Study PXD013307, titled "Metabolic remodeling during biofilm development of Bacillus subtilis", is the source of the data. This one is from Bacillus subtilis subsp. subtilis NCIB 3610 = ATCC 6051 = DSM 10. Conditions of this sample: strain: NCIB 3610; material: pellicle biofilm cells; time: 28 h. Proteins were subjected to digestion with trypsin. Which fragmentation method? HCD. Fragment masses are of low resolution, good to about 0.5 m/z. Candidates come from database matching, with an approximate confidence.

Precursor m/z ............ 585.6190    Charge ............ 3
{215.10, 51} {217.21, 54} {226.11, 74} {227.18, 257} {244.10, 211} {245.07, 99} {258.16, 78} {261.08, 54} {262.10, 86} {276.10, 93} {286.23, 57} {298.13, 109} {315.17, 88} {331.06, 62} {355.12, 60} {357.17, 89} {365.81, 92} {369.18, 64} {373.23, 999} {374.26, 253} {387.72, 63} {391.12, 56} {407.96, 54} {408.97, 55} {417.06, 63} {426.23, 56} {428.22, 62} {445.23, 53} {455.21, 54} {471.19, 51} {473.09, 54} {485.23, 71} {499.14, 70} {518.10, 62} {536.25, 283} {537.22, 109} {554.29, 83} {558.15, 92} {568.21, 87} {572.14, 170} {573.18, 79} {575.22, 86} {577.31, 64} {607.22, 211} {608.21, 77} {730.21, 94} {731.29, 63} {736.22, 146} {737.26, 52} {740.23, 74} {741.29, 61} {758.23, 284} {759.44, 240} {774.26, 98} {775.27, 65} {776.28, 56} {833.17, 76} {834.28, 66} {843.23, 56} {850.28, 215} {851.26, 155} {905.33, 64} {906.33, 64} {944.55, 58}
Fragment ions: y2-H2O at 258.16 | y2 at 276.10 | y3-H2O at 355.12 | b3 at 357.17 | y3 at 373.23 | y3 M+1 at 374.26 | b4 at 428.22 | b5 at 485.23 | y8²⁺ at 499.14 | y4 at 536.25 | y4 M+1 at 537.22 | b6-H2O at 554.29 | b6 at 572.14 | b6 M+1 at 573.18 | b10²⁺ at 575.22 | y5 at 607.22 | y5 M+1 at 608.21 | y6 at 736.22 | y6 M+1 at 737.26 | b7 at 758.23 | y7 at 850.28 | b8 at 905.33
Peptide call: KLDAGSWFNEAYPEK (confidence 99%)
Calculated monoisotopic mass: 1753.8312 Da
Matched intensity: 51%
Bond coverage: 11 of 14
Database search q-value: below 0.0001
Protein: Glycerophosphodiester phosphodiesterase (glpQ, P37965)
Residues: 109-123
Precursor neutral mass: 1753.835 Da